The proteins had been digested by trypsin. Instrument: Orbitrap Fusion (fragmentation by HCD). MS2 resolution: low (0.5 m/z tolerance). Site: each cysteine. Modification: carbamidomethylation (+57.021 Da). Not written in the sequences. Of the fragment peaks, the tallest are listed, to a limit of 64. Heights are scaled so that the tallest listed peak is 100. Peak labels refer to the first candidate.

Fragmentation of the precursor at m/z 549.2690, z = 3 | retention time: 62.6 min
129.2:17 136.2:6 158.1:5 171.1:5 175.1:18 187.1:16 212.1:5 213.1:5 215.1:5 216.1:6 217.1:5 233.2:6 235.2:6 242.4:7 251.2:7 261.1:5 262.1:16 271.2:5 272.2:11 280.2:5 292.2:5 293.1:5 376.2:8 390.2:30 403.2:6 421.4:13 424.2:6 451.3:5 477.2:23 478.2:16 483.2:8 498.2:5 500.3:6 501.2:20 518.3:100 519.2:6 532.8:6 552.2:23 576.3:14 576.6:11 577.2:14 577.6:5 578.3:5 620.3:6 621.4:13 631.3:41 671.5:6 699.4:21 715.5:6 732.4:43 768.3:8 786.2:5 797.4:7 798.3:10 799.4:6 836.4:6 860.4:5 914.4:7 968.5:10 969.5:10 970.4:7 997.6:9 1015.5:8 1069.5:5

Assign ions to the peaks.
* 175.1 = y1 +R
* 262.1 = y2 +S
* 390.2 = y3 +Q
* 518.3 = y4 +Q
* 631.3 = y5 +L
* 732.4 = y6 +T
* 860.4 = y7 +Q
* 292.2 = b2 +KY
* 552.2 = b4 +EM
* 699.4 = b5 +F
* 914.4 = b7 +SQ
* 1015.5 = b8 +T
* 158.1 = y1-NH3
* 501.2 = y4-NH3
* 403.2 = b3-H2O
* 768.3 = b6-H2O
* 136.2 = imm. Y
* 519.2 = y4+i

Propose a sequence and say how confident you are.
1) KYEMFSQTLQQSR [very high]

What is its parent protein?
Cell division cycle protein 48 (AB1Y20_016926, A0AB34ICJ4), residues 729 to 741.

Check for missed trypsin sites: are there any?
Number missed: 1, directly after K1.

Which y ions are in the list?
y1, y2, y3, y4, y5, y6 and y7.

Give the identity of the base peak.
Ion: y4. m/z: 518.3. Corresponds to the last 4 residues (QQSR), charge 1+.